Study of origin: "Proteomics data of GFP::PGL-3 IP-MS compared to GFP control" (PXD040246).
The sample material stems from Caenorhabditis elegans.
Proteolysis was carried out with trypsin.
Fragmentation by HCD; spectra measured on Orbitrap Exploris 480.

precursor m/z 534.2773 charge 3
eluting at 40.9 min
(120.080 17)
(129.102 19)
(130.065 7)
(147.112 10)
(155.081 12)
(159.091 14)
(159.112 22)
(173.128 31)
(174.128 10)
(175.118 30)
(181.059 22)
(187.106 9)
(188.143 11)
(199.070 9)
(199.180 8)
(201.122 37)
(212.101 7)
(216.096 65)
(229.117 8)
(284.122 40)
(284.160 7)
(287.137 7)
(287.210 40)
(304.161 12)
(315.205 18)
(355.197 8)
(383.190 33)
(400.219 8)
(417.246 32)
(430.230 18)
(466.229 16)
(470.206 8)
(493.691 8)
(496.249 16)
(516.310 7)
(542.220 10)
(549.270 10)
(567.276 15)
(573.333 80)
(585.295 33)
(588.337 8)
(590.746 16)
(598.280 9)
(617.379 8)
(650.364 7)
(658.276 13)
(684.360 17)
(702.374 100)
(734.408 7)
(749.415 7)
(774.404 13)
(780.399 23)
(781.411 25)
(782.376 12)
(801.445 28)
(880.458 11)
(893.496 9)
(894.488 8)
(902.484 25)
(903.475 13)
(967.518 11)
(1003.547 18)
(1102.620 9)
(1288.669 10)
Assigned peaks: 175.118 [y1] | 304.161 [y2] | 417.246 [y3] | 516.310 [y4] | 573.333 [y5] | 702.374 [y6] | 801.445 [y7] | 902.484 [y8] | 1003.547 [y9] | 1102.620 [y10] | 1288.669 [y12] | 430.230 [y12^3+] | 216.096 [b2] | 598.280 [b6] | 287.137 [y2-17] | 400.219 [y3-17] | 684.360 [y6-18] | 199.070 [b2-17] | 782.376 [b8-18] | 155.081 [int PG] | 173.128 [int VT-28] | 201.122 [int VT] | 229.117 [int EV] | 284.122 [int PGE] | 383.190 [int PGEV]
Rank 1: SQPGEVTTVEGVLER
How sure: 0.99
Mods: none | Chemical formula: C67H113N19O26 | Theoretical neutral mass: 1599.8104 Da | Error: -0.2 ppm | Share of listed intensity explained: 56% | Bond coverage: 12 of 14 | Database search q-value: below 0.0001 | From protein: Zinc finger protein ZPR1 homolog (W03F9.1, O16999) | Protein's organism: Caenorhabditis elegans | Neutral mass: 1599.810 Da